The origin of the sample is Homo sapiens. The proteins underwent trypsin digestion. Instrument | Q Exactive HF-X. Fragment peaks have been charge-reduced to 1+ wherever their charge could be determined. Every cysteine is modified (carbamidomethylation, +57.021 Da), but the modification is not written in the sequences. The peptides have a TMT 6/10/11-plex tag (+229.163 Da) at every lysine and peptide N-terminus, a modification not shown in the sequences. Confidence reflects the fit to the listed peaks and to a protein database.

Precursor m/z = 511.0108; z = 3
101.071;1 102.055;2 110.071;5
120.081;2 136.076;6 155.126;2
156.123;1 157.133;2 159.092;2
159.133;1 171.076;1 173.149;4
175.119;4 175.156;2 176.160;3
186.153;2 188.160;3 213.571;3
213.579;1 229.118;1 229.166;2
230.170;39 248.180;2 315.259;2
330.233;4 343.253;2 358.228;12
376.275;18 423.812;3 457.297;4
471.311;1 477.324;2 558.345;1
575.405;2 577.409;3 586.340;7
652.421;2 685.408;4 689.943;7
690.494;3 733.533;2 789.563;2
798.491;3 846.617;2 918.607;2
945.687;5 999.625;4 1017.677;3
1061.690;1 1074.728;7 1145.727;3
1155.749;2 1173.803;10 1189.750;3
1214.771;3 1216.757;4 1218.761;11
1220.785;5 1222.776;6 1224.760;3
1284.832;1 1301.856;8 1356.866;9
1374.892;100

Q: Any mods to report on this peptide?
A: Nope.

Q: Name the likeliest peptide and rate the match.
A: QVEVLKK, probability 99%

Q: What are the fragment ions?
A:
whole tag	230.170
y1	376.275
b1	358.228
y6	1173.803
b3	586.340
y5	1074.728
y4	945.687
b4	685.408
a1	330.233
b2	457.297
y3++	423.812
b5	798.491
b6	1155.749
y3	846.617
y2	733.533
Imm-E	102.055
a3	558.345
Imm-Q	101.071

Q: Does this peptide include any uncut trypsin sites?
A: 1 altogether: after K6.

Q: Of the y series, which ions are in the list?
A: y1, y2, y3, y4, y5 and y6.

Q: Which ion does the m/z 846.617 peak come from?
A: Assignment for m/z 846.617: y3, i.e. the last 3 residues (LKK), charge 1+.